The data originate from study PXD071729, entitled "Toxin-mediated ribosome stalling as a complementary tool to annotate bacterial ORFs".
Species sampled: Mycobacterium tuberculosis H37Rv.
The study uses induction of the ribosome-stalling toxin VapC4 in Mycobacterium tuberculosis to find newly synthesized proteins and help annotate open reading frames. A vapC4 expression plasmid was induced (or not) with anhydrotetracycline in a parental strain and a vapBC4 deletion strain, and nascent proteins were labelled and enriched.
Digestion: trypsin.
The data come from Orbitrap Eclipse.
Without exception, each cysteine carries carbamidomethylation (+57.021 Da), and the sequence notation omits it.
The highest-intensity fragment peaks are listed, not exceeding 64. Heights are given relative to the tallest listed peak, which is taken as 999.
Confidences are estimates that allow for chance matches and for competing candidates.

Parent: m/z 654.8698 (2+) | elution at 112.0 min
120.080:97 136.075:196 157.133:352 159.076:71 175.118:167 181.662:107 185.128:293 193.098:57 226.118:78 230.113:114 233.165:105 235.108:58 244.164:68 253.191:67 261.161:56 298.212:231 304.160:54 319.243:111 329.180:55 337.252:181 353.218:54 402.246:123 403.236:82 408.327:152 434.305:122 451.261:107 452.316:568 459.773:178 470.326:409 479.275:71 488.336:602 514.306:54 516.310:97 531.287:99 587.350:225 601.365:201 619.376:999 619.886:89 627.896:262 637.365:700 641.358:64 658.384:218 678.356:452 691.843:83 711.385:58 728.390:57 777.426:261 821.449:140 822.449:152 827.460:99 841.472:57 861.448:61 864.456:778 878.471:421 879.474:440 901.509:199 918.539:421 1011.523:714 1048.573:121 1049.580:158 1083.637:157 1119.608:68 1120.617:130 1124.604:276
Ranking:
1. ALLFSVFEGGLR (confidence 99%)
Monoisotopic mass: 1307.7238 Da; Share of listed intensity explained: 29%; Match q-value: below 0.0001; Measured neutral mass: 1307.725 Da
Identified fragments: [(120.08, "imm(F)"), (157.13, "a2"), (175.12, "y1"), (185.13, "b2"), (298.21, "b3"), (402.25, "y4"), (514.31, "b5-H2O"), (531.29, "y5"), (678.36, "y6"), (777.43, "y7"), (864.46, "y8"), (1011.52, "y9"), (1124.60, "y10")]
Probable co-eluting peptide: TGAVALGSAIAGIGYAALVER (3+), giving b2 159.08, b3 230.11, y2 304.16, b4 329.18, y4 516.31, y5 587.35, y6 658.38, b9 728.39, y7 821.45, b10 841.47, y8 878.47, y10 1048.57, y11 1119.61